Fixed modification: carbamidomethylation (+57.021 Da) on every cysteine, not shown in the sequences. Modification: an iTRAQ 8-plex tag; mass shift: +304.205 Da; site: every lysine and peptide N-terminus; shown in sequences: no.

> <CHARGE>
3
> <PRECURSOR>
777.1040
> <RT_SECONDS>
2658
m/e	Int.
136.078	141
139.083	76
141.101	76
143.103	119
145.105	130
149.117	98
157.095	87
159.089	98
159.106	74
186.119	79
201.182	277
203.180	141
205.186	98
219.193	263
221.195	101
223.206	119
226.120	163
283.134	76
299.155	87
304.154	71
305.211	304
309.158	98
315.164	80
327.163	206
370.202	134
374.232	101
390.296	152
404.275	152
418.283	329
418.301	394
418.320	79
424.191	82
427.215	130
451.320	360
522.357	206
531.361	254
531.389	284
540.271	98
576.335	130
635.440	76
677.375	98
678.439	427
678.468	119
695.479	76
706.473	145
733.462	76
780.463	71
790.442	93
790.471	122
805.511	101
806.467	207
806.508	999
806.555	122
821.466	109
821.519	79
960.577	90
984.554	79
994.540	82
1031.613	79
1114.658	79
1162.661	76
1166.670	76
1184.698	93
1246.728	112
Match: ILFQPQTNVYDALAK, 0.90
Formula: C94[13C]14H173N25[15N]2O29
Precursor mass error: -17.2 ppm
Matched intensity: 41%
Backbone bonds with an ion: 12 of 14
Protein: SEC24 homolog D, COPII coat complex component (SEC24D, A0ABI7XND6)
Residues: 632-646
Species: Felis catus
Observed mass: 2328.290 Da
Residues the ladder does not order: P5-Q6, T7-N8
Interpreted peaks: 806.508 b4, 678.439 b3, 418.301 b1, 451.320 y1, 305.211 tag ion, 531.389 b2, 522.357 y2, 390.296 a1, 706.473 y4, 136.078 imm(Y), 1246.728 b8, 984.554 y6, 1114.658 b7-H2O, 1031.613 b6, 821.519 y5, 635.440 y3

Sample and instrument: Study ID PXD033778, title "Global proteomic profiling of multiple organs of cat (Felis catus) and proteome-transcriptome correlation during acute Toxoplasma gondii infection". The specimen is from Felis catus. Recorded for this sample: time: 7 days post-infection. The digestion used trypsin. Mass spectrometer: TripleTOF 5600.